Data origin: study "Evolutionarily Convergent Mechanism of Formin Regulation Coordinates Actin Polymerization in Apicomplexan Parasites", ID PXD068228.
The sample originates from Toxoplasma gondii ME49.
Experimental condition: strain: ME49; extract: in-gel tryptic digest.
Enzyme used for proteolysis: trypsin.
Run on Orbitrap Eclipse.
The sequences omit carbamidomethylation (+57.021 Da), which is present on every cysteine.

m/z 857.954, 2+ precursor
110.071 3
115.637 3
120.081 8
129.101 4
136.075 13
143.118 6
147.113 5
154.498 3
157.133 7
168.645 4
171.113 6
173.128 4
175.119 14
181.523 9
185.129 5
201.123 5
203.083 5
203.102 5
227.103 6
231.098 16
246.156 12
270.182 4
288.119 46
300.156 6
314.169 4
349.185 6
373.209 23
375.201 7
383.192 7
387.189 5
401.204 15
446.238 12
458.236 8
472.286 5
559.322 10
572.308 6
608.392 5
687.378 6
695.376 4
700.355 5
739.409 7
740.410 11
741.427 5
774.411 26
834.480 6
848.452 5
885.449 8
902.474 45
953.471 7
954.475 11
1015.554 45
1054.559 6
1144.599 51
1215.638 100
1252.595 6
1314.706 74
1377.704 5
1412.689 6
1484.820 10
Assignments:
ion	m/z
internal GL-CO	143.118
internal IA-CO	157.133
internal GL	171.113
y1	175.119
internal IA	185.129
a2	203.102
b2	231.098
y2	246.156
internal GLV	270.182
b3	288.119
internal EGL	300.156
a4	373.209
y3	375.201
b4-H2O	383.192
b4	401.204
y4	446.238
y5	559.322
y6	687.378
b7	700.355
y7	774.411
y8-NH3	885.449
y8	902.474
y9	1015.554
y10	1144.599
y11	1215.638
y12	1314.706
y14	1484.820
Best hit: TEGLVAELQSQIAEAR (about even) or TEGIVAELQSQIAEAR (about even)
The sequence fits with Ile and with Leu.
Precursor neutral mass: 1713.893 Da